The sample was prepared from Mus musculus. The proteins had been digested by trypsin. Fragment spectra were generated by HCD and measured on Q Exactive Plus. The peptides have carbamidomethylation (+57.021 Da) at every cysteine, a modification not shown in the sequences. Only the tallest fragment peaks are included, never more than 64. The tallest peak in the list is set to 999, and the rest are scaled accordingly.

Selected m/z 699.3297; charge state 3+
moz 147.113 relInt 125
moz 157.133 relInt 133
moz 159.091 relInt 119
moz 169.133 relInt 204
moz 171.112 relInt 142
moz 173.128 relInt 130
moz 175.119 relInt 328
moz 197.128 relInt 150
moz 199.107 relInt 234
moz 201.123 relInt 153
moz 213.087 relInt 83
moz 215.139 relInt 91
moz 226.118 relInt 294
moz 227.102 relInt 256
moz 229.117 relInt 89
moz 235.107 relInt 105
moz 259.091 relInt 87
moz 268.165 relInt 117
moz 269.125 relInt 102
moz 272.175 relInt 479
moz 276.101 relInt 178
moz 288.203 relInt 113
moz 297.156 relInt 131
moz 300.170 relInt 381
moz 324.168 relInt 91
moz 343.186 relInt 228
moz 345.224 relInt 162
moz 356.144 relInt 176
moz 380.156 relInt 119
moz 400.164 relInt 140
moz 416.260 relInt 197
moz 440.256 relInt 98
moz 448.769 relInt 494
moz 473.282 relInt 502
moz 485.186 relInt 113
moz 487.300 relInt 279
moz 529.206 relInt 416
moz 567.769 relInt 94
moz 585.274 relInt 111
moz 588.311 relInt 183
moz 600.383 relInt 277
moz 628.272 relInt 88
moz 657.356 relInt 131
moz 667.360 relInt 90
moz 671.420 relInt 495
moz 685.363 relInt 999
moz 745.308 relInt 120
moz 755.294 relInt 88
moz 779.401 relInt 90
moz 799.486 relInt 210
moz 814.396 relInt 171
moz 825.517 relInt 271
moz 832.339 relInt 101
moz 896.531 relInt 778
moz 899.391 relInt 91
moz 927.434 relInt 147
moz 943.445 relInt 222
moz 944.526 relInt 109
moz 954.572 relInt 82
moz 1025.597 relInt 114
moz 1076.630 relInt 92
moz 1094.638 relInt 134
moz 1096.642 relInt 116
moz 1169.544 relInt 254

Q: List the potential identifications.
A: WIVPGGGMEPEEEPDGAAVR
Estimated confidence: very high, 99%
Other candidates: none found

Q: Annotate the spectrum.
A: {"y7": 685.363, "y5": 473.282, "a2": 272.175, "internal-PGGGME": 529.206, "b2": 300.170, "y1": 175.119, "y11": 1169.544, "y7++": 343.186, "y9": 943.445, "y4": 416.260, "y6": 588.311, "internal-EPE": 356.144, "y8": 814.396, "y3": 345.224, "b9": 927.434, "internal-PGGGM": 400.164, "imm. W": 159.091, "internal-EPEE": 485.186, "y11++": 585.274, "internal-PGGG": 269.125, "b7": 667.360}
Likely co-fragmented peptide: GLPVSCTAESPTPQALAAGIR [z=3] - b2 171.112, b3 268.165, y2 288.203, y5 487.300, y6 600.383, y7 671.420, y9 896.531